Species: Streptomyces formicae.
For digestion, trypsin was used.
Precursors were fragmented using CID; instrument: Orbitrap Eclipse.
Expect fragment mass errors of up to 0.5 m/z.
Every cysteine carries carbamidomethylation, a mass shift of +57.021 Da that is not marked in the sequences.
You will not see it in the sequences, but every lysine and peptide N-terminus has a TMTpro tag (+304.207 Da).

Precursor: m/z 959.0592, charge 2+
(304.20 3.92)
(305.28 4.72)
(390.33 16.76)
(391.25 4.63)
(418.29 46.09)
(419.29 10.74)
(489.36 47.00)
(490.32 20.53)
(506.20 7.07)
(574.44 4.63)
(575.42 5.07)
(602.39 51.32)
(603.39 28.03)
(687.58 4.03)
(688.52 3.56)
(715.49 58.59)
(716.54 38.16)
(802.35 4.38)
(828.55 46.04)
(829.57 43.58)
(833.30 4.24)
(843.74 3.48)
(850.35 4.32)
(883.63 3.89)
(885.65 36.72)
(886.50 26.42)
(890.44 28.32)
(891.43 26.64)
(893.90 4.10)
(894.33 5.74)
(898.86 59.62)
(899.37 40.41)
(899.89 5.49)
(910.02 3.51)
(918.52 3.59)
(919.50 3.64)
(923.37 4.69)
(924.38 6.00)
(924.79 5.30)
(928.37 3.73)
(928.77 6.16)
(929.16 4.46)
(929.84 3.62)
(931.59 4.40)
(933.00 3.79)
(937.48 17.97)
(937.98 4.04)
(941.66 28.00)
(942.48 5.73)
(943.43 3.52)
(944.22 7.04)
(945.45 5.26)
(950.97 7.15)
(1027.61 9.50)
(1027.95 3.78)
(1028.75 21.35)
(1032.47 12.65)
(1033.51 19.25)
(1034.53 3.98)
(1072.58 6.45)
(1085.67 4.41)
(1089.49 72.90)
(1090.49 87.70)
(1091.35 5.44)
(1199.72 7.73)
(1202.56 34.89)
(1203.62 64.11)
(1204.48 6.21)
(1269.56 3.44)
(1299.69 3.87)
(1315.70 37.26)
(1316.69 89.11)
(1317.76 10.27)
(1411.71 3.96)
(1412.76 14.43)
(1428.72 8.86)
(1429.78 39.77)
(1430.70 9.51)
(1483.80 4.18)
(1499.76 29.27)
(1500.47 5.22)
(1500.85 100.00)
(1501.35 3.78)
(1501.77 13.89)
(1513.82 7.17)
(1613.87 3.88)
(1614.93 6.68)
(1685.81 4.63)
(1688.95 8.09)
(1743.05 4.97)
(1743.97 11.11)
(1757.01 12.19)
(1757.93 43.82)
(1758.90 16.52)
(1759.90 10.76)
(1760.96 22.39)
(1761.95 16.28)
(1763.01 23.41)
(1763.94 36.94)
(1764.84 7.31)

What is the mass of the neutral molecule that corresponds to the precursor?
The m/z less the proton mass (1.00728), all multiplied by 2, is 1916.104 Da.

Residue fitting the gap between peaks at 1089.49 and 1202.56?
The residue matching the gap of 113.07 is leucine or isoleucine (L/I), residue mass 113.08.

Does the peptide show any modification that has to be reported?
No modifications to list.

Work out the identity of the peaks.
{"y2": 304.20, "a1": 390.33, "b1": 418.29, "b1 iso1": 419.29, "b2": 489.36, "b2 iso1": 490.32, "y4": 506.20, "a3": 574.44, "b3": 602.39, "a4": 687.58, "b4": 715.49, "b5": 828.55, "y7": 833.30, "b6": 885.65, "b6 iso1": 886.50, "y8": 890.44, "a7": 928.77, "b8": 1027.61, "y10": 1032.47, "y11-NH3": 1072.58, "y11": 1089.49, "y12": 1202.56, "y13": 1315.70, "y14": 1428.72, "y15": 1499.76, "b14": 1613.87, "b15": 1743.05}

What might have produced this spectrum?
IAILLGAAGNNVTTER
Probability: 0.99

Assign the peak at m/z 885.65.
The peak at m/z 885.65 is b6: the first 6 residues (IAILLG), charge 1+.

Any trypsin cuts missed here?
It has none.